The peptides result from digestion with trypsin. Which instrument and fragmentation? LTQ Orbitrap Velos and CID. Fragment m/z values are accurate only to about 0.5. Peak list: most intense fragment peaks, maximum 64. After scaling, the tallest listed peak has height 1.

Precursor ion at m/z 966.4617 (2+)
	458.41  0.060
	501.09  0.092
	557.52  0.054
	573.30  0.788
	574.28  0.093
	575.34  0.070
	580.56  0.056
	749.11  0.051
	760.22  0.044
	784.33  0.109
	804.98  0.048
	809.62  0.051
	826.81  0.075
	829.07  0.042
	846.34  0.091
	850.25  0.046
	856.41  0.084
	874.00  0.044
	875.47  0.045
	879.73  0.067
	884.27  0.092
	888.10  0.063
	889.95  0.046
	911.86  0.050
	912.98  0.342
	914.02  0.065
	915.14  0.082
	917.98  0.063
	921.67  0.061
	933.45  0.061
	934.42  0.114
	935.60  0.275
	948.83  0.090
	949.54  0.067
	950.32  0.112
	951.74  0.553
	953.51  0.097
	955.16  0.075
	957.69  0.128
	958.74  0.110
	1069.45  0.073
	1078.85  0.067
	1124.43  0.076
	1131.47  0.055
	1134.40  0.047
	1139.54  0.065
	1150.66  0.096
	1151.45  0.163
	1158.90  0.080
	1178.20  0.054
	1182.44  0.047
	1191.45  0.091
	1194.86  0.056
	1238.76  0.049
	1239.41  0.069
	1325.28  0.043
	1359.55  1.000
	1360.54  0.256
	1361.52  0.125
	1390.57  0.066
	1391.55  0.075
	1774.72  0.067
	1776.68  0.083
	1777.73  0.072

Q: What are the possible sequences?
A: (+229.16)-C(+125.05)DPAGYYC(+125.05)GFK(+229.16) - very high, 99%

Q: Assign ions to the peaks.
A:
- 573.30: b2
- 574.28: b2 13C
- 933.45: a6
- 957.69: precursor-H2O++
- 1124.43: b7
- 1134.40: y6
- 1191.45: y7
- 1359.55: y9
- 1360.54: y9 13C
- 1391.55: b9-H2O

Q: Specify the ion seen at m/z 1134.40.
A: m/z 1134.40 is identified as y6, representing the last 6 residues (YYCGFK), charge 1+.

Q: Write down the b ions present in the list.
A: b2 and b7.

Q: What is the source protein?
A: Proteasome subunit alpha type-6 (Psma6, Q9QUM9), residues 154 to 164.